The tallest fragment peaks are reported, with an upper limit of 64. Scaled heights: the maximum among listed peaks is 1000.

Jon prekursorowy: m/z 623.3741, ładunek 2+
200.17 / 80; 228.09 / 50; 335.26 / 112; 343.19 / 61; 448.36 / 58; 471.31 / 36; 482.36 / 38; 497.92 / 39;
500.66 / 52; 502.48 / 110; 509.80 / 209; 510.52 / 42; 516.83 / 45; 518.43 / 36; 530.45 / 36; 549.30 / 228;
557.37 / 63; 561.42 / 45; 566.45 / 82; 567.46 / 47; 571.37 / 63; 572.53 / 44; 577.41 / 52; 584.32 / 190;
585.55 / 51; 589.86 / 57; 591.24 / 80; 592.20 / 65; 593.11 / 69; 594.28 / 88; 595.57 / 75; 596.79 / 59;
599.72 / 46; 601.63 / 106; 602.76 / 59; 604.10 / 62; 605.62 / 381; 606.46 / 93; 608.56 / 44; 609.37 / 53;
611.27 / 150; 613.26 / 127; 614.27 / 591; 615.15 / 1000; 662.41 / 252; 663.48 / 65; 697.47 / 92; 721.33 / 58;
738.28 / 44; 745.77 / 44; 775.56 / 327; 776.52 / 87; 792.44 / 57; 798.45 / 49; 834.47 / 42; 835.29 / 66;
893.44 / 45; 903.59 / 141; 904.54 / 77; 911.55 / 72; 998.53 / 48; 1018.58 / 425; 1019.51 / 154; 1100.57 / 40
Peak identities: {"200.17": "a2", "228.09": "b2", "335.26": "y3", "343.19": "b3", "448.36": "y4", "471.31": "b4", "509.80": "y9++", "549.30": "y5", "566.45": "y10++ or b5-H2O", "584.32": "b5", "614.27": "parent-H2O++", "662.41": "y6", "663.48": "y6 iso1", "697.47": "b6", "775.56": "y7", "776.52": "y7 iso1", "798.45": "b7", "903.59": "y8", "904.54": "y8 iso1", "911.55": "b8", "998.53": "b9", "1018.58": "y9", "1019.51": "y9 iso1"}
Peptide: NIDKIITLSTK
Conf.: 99%
Runners-up: n/a
PTMs: none
Chemical formula: C55H100N14O18
Monoisotopic mass: 1244.7340 Da
Share of listed intensity explained: 48%
Bonds covered: 8 of 10
Measured neutral mass: 1244.734 Da

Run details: Species listed for the study: Bathymodiolus thermophilus and Bathymodiolus azoricus. Sample details: material: gill tissue. The digesting enzyme was trypsin. The fragment scans are low resolution (about ±0.5 m/z).